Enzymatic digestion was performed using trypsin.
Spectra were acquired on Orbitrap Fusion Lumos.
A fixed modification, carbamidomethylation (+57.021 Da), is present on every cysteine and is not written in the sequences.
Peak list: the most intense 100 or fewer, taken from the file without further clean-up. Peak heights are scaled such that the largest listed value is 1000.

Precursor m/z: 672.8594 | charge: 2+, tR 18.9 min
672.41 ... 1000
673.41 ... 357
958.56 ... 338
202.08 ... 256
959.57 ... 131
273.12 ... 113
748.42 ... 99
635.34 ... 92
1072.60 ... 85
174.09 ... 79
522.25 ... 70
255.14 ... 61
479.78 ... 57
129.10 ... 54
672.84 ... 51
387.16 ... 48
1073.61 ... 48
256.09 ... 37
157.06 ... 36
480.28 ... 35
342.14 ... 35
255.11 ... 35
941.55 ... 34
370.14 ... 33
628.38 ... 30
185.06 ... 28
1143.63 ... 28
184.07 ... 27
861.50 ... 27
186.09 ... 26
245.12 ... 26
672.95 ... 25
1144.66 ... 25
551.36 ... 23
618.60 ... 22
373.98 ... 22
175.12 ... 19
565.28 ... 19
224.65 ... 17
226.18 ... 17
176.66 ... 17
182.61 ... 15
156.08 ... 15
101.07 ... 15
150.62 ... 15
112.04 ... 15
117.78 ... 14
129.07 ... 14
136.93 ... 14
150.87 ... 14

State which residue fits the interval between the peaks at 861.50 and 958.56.
A gap of 97.06 fits proline (P), residue mass 97.05.

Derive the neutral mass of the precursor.
1343.704 Da, found by subtracting 1.00728 from the m/z and multiplying the difference by 2.

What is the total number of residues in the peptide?
13 residues long.

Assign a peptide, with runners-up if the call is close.
NSANPLLLNSSSK
P(correct): 0.99

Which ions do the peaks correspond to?
958.56 y9+, 202.08 b2+, 959.57 y9+ M+1, 273.12 b3+, 748.42 y7+, 635.34 y6+, 1072.60 y10+, 174.09 a2+, 522.25 y5+, 479.78 y9++, 129.10 y1-H2O+, 387.16 b4+, 1073.61 y10+ M+1, 256.09 b3-NH3+, 480.28 y9++ M+1, 255.11 b3-H2O+, 370.14 b4-NH3+, 185.06 b2-NH3+, 1143.63 y11+, 184.07 b2-H2O+, 861.50 y8+, 186.09 internal AN, 245.12 a3+

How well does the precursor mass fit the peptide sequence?
Computed m/z 672.8595, giving -0.2 ppm error.

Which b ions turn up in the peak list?
b2, b3 and b4.